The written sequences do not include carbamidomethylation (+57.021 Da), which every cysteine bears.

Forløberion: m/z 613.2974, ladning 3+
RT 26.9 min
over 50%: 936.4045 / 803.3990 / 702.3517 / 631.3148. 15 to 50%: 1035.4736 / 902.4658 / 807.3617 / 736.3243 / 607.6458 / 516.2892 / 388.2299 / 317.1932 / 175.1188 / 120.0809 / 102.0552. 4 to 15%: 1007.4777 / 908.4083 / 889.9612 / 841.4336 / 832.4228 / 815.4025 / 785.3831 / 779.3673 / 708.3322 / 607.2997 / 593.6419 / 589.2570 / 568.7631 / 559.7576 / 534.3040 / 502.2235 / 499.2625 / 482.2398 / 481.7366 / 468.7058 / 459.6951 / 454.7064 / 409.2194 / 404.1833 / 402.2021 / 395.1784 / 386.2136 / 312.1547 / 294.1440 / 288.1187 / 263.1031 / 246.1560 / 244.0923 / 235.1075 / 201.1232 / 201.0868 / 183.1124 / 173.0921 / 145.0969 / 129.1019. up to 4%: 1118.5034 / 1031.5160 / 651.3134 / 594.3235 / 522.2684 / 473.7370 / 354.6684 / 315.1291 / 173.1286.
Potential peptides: {"TRDESFAEVTADQAAAR": "90%"}
Modified residues: none
Calculated monoisotopic mass: 1836.8602 Da
Precursor mass error: +5.5 ppm
Stretches of unproven order: T1-E4
Interpreted peaks:
175.1188 y1
246.1560 y2
317.1932 y3
388.2299 y4
516.2892 y5
631.3148 y6
702.3517 y7
803.3990 y8
402.2021 y8^2
902.4658 y9
1031.5160 y10
502.2235 b4
589.2570 b5
736.3243 b6
807.3617 b7
404.1833 b7^2
936.4045 b8
468.7058 b8^2
1035.4736 b9
568.7631 b10^2
499.2625 y5-17
785.3831 y8-18
395.1784 b7-18^2
1118.5034 b10-18
559.7576 b10-18^2
708.3322 a6
779.3673 a7
908.4083 a8
1007.4777 a9
145.0969 TA-28 internal
173.0921 TA internal
173.1286 VT-28 internal
183.1124 VT-18 internal
201.0868 AE internal
201.1232 VT internal
235.1075 SF internal
244.0923 DQ internal
288.1187 TAD internal
315.1291 ADQ internal
102.0552 imm(E)
120.0809 imm(F)

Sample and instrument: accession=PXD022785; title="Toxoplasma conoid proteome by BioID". Sample source (organism): Toxoplasma gondii RH. The study sought to identify conoid-associated proteins in Toxoplasma gondii tachyzoites by proximity biotinylation (BioID). Three apical bait proteins (SAS6L, RNG2, MORN3) were fused to the biotin ligase BirA*, and streptavidin-enriched proteins were compared with those from the untagged parental line by label-free spectral counting. Conditions of this sample: strain: RH Δku80 TATi; material: tachyzoites; treatment: biotin; dose: 150 µM; time: 24 h; medium: ED1 medium in human foreskin fibroblasts; extract: streptavidin pulldown. Proteins were cut into peptides with trypsin. Recorded on Q Exactive.